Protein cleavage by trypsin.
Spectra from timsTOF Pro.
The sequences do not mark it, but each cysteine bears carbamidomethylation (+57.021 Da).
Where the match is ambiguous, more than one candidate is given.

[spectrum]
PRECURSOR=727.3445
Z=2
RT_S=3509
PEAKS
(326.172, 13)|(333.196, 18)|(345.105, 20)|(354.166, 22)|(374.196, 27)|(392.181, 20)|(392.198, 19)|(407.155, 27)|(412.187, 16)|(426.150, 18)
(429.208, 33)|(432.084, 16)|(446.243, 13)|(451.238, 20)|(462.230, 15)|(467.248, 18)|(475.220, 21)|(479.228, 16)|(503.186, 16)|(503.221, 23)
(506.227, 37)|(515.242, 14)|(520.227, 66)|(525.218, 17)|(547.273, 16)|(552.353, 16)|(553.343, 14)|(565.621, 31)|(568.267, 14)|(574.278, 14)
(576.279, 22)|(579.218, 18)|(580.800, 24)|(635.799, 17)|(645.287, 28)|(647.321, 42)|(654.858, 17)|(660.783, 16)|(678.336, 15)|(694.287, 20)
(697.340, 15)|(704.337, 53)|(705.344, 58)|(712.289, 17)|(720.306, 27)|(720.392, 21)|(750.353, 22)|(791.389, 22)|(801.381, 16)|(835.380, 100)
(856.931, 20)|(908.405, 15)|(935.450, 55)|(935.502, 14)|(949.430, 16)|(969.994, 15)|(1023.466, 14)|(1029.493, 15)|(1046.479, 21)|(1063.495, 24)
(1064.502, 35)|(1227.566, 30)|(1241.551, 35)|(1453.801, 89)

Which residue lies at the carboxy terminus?
K, that is, lysine.

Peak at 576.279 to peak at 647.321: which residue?
A residue mass of 71.037, that of alanine (A), matches the observed gap of 71.042.

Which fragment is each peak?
{"333.196": "y2", "462.230": "y3", "576.279": "y4", "647.321": "y5", "704.337": "y6", "835.380": "y7", "1063.495": "y9", "750.353": "b6", "1046.479": "y9-17", "503.221": "b4-17", "392.181": "int(YEV)", "407.155": "int(NYE)", "506.227": "int(NYEV)"}

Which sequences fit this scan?
1. INYEVMGANEWK [99%]

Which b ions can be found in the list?
b6.

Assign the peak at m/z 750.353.
The peak at m/z 750.353 belongs to b6, i.e. the first 6 residues (INYEVM), charge 1+.